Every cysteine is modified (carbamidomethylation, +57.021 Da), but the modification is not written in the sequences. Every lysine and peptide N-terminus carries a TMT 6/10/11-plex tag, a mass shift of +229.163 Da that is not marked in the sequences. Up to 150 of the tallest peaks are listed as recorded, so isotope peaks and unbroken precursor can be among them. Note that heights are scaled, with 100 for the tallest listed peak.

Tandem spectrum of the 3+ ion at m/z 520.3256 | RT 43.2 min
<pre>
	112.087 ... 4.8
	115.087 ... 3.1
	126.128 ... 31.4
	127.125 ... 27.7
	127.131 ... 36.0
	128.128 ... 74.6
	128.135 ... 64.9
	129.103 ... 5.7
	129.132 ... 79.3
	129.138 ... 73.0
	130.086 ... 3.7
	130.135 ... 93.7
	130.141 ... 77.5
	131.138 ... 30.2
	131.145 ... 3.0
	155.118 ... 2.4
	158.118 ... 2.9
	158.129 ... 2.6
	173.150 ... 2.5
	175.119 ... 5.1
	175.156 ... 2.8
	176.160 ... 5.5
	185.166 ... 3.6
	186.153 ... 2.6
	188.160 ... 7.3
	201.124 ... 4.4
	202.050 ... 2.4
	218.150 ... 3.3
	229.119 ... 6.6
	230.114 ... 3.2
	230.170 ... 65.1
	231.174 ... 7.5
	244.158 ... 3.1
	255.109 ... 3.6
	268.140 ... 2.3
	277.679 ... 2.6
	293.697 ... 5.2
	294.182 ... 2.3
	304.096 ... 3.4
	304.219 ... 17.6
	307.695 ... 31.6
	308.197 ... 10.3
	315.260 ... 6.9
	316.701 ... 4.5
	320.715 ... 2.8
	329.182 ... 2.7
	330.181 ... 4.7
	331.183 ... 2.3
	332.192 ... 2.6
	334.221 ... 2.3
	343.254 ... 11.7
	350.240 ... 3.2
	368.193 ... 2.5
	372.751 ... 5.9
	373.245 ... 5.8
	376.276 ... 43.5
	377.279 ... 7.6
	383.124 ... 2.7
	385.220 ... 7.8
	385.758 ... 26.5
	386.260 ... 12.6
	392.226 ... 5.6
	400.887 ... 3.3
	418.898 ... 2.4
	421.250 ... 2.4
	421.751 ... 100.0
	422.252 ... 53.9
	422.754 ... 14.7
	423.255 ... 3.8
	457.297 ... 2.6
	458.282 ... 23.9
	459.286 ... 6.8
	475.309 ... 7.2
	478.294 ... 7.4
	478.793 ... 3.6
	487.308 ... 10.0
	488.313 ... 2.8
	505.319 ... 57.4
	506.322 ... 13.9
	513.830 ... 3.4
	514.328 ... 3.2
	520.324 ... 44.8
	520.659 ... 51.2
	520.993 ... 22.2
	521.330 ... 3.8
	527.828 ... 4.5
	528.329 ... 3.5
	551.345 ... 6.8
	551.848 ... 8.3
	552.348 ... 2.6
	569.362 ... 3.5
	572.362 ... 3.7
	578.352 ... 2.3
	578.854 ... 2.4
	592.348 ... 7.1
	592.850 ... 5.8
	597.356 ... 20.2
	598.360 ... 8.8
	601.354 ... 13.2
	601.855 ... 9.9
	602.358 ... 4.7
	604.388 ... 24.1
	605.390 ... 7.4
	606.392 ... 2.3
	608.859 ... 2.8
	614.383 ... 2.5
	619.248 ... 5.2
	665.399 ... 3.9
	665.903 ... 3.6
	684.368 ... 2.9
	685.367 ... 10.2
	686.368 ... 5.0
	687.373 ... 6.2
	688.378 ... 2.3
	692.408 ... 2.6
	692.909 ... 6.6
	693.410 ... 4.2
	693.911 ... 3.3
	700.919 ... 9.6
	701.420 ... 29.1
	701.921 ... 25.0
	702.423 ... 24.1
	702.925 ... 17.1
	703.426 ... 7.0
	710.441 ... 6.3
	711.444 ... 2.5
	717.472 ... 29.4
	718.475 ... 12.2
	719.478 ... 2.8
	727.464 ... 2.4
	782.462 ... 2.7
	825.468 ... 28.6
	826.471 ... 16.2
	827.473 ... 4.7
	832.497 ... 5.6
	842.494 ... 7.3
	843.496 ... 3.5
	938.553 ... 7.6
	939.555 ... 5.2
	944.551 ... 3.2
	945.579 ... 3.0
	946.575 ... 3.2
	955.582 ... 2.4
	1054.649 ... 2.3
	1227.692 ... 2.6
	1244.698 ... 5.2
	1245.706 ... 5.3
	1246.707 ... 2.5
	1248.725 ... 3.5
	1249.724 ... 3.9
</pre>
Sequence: IDRLDLVEK, 0.99
Formula: C64[13C]8H125N15[15N]2O20
Intensity explained: 77%
Protein match: Extracellular superoxide dismutase [Cu-Zn] (Sod3, O09164)
Location: 39-47
Taxon: Mus musculus
Measured neutral mass: 1557.955 Da
Order not shown by the fragments: none
Peak identities: 376.28 -> y1; 505.32 -> y2; 604.39 -> y3; 717.47 -> y4; 832.50 -> y5; 945.58 -> y6; 551.35 -> y7++; 608.86 -> y8++; 343.25 -> b1; 458.28 -> b2; 614.38 -> b3; 307.70 -> b3++; 727.46 -> b4; 842.49 -> b5; 421.75 -> b5++; 955.58 -> b6; 478.29 -> b6++; 1054.65 -> b7; 527.83 -> b7++; 592.35 -> b8++; 487.31 -> y2-H2O; 244.16 -> y2-H2O++; 294.18 -> y3-NH3++; 597.36 -> b3-NH3; 710.44 -> b4-NH3; 825.47 -> b5-NH3; 938.55 -> b6-NH3; 315.26 -> a1; 520.32 -> prec+++; 201.12 -> internal LD-CO; 229.12 -> internal LD; 385.22 -> internal DRL; 112.09 -> imm(R-NH3); 230.17 -> tag ion; 126.13 -> reporter ion; 127.13 -> reporter ion; 127.13 -> reporter ion; 128.13 -> reporter ion; 128.14 -> reporter ion; 129.13 -> reporter ion; 129.14 -> reporter ion; 130.14 -> reporter ion; 130.14 -> reporter ion; 131.14 -> reporter ion; 131.15 -> reporter ion; 231.17 -> tag ion iso1; 308.20 -> b3++ iso1; 377.28 -> y1 iso1; 422.25 -> b5++ iso1; 422.75 -> b5++ iso2; 423.26 -> b5++ iso3; 459.29 -> b2 iso1; 478.79 -> b6++ iso1; 488.31 -> y2-H2O iso1; 506.32 -> y2 iso1; 520.66 -> prec+++ iso1; 520.99 -> prec+++ iso2; 521.33 -> prec+++ iso3; 528.33 -> b7++ iso1; 551.85 -> y7++ iso1; 552.35 -> y7++ iso2; 592.85 -> b8++ iso1; 598.36 -> b3-NH3 iso1; 605.39 -> y3 iso1; 606.39 -> y3 iso2; 711.44 -> b4-NH3 iso1; 718.48 -> y4 iso1; 719.48 -> y4 iso2; 826.47 -> b5-NH3 iso1; 827.47 -> b5-NH3 iso2; 843.50 -> b5 iso1; 939.56 -> b6-NH3 iso1; 946.58 -> y6 iso1

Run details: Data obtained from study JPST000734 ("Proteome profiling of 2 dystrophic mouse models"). Biological source: Mus musculus. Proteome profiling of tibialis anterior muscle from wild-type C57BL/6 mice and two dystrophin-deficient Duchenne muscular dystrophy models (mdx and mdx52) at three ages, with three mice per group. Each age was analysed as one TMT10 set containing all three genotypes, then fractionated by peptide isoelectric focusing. Sample conditions: strain: C57BL/6 background; material: tibialis anterior muscle; health: mixed: healthy and Duchenne muscular dystrophy models; time: 80 weeks of age; multiplexed genotypes: wild type, mdx, mdx52 (3 mice each); fraction: IEF fraction 53. Digestion enzyme: trypsin. The measurements used Q Exactive as the mass spectrometer and HCD for fragmentation.